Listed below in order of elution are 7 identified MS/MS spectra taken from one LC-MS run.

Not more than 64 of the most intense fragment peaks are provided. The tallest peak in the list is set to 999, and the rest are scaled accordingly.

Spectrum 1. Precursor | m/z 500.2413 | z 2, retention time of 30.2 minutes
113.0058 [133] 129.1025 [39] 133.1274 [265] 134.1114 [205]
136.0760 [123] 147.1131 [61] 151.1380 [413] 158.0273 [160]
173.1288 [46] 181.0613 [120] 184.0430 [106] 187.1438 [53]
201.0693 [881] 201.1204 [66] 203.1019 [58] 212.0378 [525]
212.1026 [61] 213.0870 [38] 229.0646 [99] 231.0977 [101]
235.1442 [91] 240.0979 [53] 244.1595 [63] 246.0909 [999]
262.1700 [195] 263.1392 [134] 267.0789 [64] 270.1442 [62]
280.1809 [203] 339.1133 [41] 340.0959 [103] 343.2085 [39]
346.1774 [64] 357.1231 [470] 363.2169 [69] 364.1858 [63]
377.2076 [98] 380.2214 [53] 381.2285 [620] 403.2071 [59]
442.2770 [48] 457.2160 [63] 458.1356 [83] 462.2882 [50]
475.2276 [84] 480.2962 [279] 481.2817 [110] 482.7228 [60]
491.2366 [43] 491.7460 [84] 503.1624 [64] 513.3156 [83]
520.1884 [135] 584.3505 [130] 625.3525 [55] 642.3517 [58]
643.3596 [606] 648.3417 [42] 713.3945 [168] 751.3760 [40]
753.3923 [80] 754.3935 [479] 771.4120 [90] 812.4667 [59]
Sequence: C[+125.0477]QYVTEK[+4.0251] (90%)
Precursor neutral mass: 998.468 Da
Assignments: 133.1274 is y1-H2O, 134.1114 is y1-NH3, 136.0760 is immonium Y, 151.1380 is y1, 201.0693 is a1, 203.1019 is internal TE-CO, 213.0870 is internal TE-H2O, 231.0977 is internal TE, 235.1442 is internal YV-CO, 262.1700 is y2-H2O, 263.1392 is internal YV, 280.1809 is y2, 339.1133 is b2-H2O, 340.0959 is b2-NH3, 346.1774 is internal YVT-H2O, 357.1231 is b2, 363.2169 is y3-H2O, 364.1858 is internal YVT, 377.2076 is y6-H2O²⁺, 381.2285 is y3, 462.2882 is y4-H2O, 480.2962 is y4, 491.2366 is parent-H2O²⁺, 503.1624 is b3-NH3, 520.1884 is b3, 625.3525 is y5-H2O, 643.3596 is y5, 754.3935 is y6-NH3, 771.4120 is y6

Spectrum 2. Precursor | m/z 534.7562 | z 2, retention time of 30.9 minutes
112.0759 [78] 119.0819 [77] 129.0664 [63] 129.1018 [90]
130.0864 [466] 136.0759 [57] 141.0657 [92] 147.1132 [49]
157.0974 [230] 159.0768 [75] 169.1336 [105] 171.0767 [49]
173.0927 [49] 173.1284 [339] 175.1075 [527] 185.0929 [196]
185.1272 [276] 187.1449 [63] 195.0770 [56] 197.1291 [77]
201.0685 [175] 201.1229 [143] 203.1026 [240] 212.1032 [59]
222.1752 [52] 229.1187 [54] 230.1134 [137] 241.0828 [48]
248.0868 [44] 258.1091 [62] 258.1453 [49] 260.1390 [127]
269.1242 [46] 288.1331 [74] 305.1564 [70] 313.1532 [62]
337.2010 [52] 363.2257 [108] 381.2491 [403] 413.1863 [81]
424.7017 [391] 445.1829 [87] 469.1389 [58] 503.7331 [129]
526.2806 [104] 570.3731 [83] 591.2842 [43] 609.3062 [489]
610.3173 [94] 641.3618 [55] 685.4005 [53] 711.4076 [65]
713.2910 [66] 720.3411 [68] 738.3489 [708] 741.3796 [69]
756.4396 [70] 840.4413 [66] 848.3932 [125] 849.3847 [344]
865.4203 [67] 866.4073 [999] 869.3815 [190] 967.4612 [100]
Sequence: TTQEC[+125.0477]PVR[+10.0083] (90%)
From protein: Protein WWC2 (WWC2, Q6AWC2) | Taxon: Homo sapiens | Precursor neutral mass: 1067.498 Da
Assignments: 169.1336 is internal PV-CO, 175.1075 is a2, 185.0929 is b2-H2O, 185.1272 is y1, 197.1291 is internal PV, 203.1026 is b2, 212.1032 is internal TQ-H2O, 230.1134 is internal TQ, 258.1091 is internal QE, 305.1564 is y4²⁺, 313.1532 is b3-H2O, 381.2491 is y3, 424.7017 is y6-H2O²⁺, 609.3062 is y4, 720.3411 is y5-H2O, 738.3489 is y5, 848.3932 is y6-H2O, 849.3847 is y6-NH3, 866.4073 is y6, 967.4612 is y7

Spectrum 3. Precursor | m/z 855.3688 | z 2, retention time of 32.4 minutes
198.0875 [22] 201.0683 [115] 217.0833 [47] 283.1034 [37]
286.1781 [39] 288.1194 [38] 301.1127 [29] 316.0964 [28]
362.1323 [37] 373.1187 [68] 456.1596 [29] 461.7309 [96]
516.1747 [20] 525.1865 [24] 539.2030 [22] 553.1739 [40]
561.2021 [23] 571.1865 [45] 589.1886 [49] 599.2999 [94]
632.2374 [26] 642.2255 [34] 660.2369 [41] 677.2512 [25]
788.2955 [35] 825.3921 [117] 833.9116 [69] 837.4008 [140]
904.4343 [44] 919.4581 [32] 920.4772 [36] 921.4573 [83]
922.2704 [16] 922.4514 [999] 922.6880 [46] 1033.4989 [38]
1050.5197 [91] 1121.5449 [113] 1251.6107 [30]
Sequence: SGC[+125.0477]SEAQPPESPETR[+10.0083] (90%)
From protein: Transforming acidic coiled-coil-containing protein 3 (TACC3, Q9Y6A5) | Taxon: Homo sapiens | Precursor neutral mass: 1708.723 Da
Assignments: 217.0833 is internal SE, 286.1781 is y2, 288.1194 is internal SEA, 316.0964 is internal C[+125.0477]S, 373.1187 is b3, 461.7309 is y8²⁺, 516.1747 is internal C[+125.0477]SEA, 561.2021 is a5, 571.1865 is b5-H2O, 589.1886 is b5, 599.2999 is y5, 632.2374 is a6, 642.2255 is b6-H2O, 660.2369 is b6, 788.2955 is b7, 825.3921 is y7, 904.4343 is y8-H2O, 922.4514 is y8, 1033.4989 is y9-NH3, 1050.5197 is y9, 1121.5449 is y10

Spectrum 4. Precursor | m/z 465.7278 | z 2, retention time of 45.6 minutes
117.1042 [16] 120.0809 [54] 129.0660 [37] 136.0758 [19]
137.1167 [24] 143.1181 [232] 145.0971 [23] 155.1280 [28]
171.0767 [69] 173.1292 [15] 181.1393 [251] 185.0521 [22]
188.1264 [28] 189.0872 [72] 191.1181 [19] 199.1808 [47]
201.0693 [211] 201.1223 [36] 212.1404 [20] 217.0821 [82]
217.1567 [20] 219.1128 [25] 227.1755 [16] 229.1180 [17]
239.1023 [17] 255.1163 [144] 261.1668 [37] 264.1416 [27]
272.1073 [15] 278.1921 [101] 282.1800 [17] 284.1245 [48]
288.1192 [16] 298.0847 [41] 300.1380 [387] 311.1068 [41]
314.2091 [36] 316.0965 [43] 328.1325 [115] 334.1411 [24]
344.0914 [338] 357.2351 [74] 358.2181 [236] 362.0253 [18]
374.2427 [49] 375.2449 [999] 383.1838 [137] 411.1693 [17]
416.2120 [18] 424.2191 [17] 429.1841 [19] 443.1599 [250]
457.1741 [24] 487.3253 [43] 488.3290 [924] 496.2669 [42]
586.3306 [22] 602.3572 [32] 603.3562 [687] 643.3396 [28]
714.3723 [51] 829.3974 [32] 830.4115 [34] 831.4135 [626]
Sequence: TDAFIC[+125.0477]K[+8.0142] (90%)
From protein: U6 snRNA (guanine-N(2))-methyltransferase THUMPD2 (THUMPD2, Q9BTF0) | Taxon: Homo sapiens | Precursor neutral mass: 929.441 Da
Assignments: 120.0809 is immonium F, 137.1167 is y1-H2O, 155.1280 is y1, 189.0872 is a2, 217.0821 is b2, 288.1192 is b3, 383.1838 is y2, 496.2669 is y3, 643.3396 is y4, 714.3723 is y5, 829.3974 is y6

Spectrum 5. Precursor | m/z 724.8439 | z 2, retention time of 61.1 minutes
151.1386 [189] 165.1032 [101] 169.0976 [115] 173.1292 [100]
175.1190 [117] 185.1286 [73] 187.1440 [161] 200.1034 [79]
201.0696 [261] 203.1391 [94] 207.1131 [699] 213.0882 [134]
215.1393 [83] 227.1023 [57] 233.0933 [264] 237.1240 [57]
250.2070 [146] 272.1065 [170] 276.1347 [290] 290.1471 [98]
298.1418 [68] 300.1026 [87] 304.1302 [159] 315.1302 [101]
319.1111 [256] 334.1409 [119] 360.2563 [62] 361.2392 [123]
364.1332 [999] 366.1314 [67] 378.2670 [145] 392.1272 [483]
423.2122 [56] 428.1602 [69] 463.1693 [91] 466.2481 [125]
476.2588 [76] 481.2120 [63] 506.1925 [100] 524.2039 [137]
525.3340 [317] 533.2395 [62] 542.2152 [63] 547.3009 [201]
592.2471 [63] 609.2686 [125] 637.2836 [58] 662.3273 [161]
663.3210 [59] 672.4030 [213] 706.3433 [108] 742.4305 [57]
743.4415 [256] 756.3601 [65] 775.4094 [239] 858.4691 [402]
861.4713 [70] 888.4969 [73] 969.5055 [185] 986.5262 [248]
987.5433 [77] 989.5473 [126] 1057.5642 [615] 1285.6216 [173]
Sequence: YC[+125.0477]AQDAFFQVK[+4.0251] (90%)
From protein: Delta(3,5)-Delta(2,4)-dienoyl-CoA isomerase, mitochondrial (ECH1, Q13011) | Taxon: Homo sapiens | Precursor neutral mass: 1447.673 Da
Assignments: 151.1386 is y1, 200.1034 is internal AQ, 250.2070 is y2, 272.1065 is internal C[+125.0477]A-CO, 276.1347 is internal FQ, 300.1026 is internal C[+125.0477]A, 315.1302 is internal AQD, 334.1409 is internal DAF, 360.2563 is y3-H2O, 361.2392 is y3-NH3, 364.1332 is a2, 378.2670 is y3, 392.1272 is b2, 428.1602 is internal C[+125.0477]AQ, 463.1693 is b3, 481.2120 is internal DAFF, 525.3340 is y4, 672.4030 is y5, 743.4415 is y6, 858.4691 is y7, 969.5055 is y8-NH3, 986.5262 is y8, 1057.5642 is y9, 1285.6216 is y10

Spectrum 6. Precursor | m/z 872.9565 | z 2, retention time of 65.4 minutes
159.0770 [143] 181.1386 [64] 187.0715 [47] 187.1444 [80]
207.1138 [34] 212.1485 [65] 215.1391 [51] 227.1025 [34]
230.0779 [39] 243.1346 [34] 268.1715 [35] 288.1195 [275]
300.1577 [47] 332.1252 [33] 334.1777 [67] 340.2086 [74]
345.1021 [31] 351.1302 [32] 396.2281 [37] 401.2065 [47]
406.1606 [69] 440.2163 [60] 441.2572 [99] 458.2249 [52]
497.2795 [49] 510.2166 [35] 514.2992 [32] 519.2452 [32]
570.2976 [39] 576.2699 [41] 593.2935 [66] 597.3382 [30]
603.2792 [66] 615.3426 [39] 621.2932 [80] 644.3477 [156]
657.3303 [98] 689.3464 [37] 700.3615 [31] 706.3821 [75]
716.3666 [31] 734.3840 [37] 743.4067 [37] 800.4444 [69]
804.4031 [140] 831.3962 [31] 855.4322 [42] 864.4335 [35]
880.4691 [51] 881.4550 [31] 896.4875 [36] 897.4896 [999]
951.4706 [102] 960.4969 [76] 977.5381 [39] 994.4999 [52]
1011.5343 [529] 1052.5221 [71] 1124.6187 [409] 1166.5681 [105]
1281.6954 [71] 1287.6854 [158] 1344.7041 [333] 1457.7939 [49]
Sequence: TGELGYLNPGVFTQSR[+6.0201] (99%)
From protein: Vitamin K-dependent gamma-carboxylase (GGCX, P38435) | Taxon: Homo sapiens | Precursor neutral mass: 1743.898 Da | Order taken from the database: T1-G2
Assignments: 159.0770 is b2, 181.1386 is y1, 187.0715 is internal GE, 215.1391 is internal EL-CO, 243.1346 is internal EL, 268.1715 is y2, 288.1195 is b3, 300.1577 is internal GEL, 334.1777 is internal LGY, 396.2281 is y3, 401.2065 is b4, 440.2163 is b5-H2O, 458.2249 is b5, 497.2795 is y4, 593.2935 is a6, 603.2792 is b6-H2O, 621.2932 is b6, 644.3477 is y5, 706.3821 is a7, 716.3666 is b7-H2O, 734.3840 is b7, 743.4067 is y6, 800.4444 is y7, 831.3962 is b8-NH3, 864.4335 is parent-NH3²⁺, 880.4691 is y8-NH3, 897.4896 is y8, 994.4999 is y9-NH3, 1011.5343 is y9, 1124.6187 is y10, 1287.6854 is y11, 1344.7041 is y12, 1457.7939 is y13

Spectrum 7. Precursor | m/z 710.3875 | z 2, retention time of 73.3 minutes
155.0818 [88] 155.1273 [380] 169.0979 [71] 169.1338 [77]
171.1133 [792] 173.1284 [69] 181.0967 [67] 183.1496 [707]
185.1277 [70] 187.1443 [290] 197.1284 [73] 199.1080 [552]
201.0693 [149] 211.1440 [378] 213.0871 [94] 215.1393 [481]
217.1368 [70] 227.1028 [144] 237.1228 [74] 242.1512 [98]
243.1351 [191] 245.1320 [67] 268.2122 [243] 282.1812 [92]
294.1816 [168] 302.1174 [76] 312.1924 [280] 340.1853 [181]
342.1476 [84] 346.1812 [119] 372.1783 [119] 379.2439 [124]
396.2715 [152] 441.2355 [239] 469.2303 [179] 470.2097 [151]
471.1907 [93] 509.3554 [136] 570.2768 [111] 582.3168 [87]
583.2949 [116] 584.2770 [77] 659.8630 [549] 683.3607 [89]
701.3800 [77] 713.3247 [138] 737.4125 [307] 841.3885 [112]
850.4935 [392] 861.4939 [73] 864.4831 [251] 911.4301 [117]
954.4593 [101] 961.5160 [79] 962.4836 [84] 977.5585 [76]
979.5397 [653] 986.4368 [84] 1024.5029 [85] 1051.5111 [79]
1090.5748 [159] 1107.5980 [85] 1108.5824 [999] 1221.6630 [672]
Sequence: TPLEELC[+125.0477]LQIK[+8.0142] (90%)
From protein: ATP-dependent DNA/RNA helicase DHX36 (DHX36, Q9H2U1) | Taxon: Homo sapiens | Precursor neutral mass: 1418.760 Da
Assignments: 155.1273 is y1, 171.1133 is a2, 181.0967 is b2-H2O, 183.1496 is internal PL-CO, 199.1080 is b2, 211.1440 is internal PL, 215.1393 is internal LE-CO, 242.1512 is internal LQ, 243.1351 is internal LE, 268.2122 is y2, 294.1816 is b3-H2O, 312.1924 is b3, 340.1853 is internal PLE, 342.1476 is internal LC[+125.0477], 372.1783 is internal LEE, 379.2439 is y3-NH3, 396.2715 is y3, 441.2355 is b4, 469.2303 is internal PLEE, 470.2097 is internal C[+125.0477]LQ, 471.1907 is internal ELC[+125.0477], 509.3554 is y4, 570.2768 is b5, 582.3168 is internal PLEEL, 583.2949 is internal LC[+125.0477]LQ, 584.2770 is internal ELC[+125.0477]L, 659.8630 is y10²⁺, 683.3607 is b6, 701.3800 is parent-H2O²⁺, 737.4125 is y5, 850.4935 is y6, 979.5397 is y7, 1024.5029 is b8, 1090.5748 is y8-H2O, 1108.5824 is y8, 1221.6630 is y9

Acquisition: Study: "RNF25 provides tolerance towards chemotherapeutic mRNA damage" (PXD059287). In terms of species, the sample is from Homo sapiens. The sample: strain: HAP1; material: cells; dose: 5 µM; time: 4 hours; extract: diGly (ubiquitin remnant) peptide enrichment. Peptides were generated by digestion with trypsin. Measured on Q Exactive Plus (HCD).